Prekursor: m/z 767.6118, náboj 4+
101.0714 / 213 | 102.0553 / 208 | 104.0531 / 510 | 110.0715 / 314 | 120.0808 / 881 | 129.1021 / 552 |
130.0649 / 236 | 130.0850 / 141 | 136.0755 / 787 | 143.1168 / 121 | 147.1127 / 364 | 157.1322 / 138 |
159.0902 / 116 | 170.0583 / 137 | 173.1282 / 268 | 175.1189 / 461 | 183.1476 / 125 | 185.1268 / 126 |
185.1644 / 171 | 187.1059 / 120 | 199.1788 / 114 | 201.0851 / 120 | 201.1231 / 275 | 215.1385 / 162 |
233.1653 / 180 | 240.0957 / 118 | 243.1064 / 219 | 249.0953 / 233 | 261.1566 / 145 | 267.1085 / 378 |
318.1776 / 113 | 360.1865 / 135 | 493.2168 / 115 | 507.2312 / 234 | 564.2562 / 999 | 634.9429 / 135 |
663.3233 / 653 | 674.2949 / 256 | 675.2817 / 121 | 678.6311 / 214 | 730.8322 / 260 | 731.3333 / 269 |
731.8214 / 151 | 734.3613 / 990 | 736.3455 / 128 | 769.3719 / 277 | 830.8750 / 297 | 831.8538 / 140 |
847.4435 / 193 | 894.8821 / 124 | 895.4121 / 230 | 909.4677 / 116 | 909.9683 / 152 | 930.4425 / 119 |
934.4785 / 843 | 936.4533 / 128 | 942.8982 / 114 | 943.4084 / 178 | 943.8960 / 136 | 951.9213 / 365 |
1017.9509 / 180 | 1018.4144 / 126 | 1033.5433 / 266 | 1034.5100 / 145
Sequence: EHPDRFIEC[+57.0215]YIAEQNMVSIAVGC[+57.0215]ATR as its M+1 isotope, good, 90%
Modifications: carbamidomethylation on C9 and carbamidomethylation on C23
Chemical formula: C130H204N38O42S3
Share of listed intensity explained: 68%
Taxon: Homo sapiens
Observed mass: 3066.418 Da (M+1 peak)
Fragment assignments: imm. Q (101.0714) | a1 (102.0553) | imm. M (104.0531) | imm. H (110.0715) | imm. F (120.0808) | imm. Y (136.0755) | int(IA-CO) (157.1322) | int(SI-CO) (173.1282) | y1 (175.1189) | int(IA) (185.1268) | int(VS) (187.1059) | int(AE) (201.0851) | int(SI) (201.1231) | b4(2+) (240.0957) | int(QN) (243.1064) | b2-H2O (249.0953) | b2 (267.1085) | y4 (507.2312) | y5 (564.2562) | b15(3+) (634.9429) | y6 (663.3233) | b10(2+) (674.2949) | b16(3+) (678.6311) | b11(2+) (730.8322) | b11(2+) iso1 (731.3333) | y7 (734.3613) | b13(2+) (830.8750) | y8 (847.4435) | y9 (934.4785) | b15-NH3(2+) (943.4084) | b15(2+) (951.9213) | y10 (1033.5433)

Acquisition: Taxon: Homo sapiens. The sample: strain: primary erythroid progenitor (CFU-E) cells; material: whole cell lysate; clinical group: healthy donor; treatment: unstimulated, growth factor deprived; method: label-free LC-MS/MS, Q Exactive. The enzyme used for digestion was trypsin. Precursor fragmentation: HCD.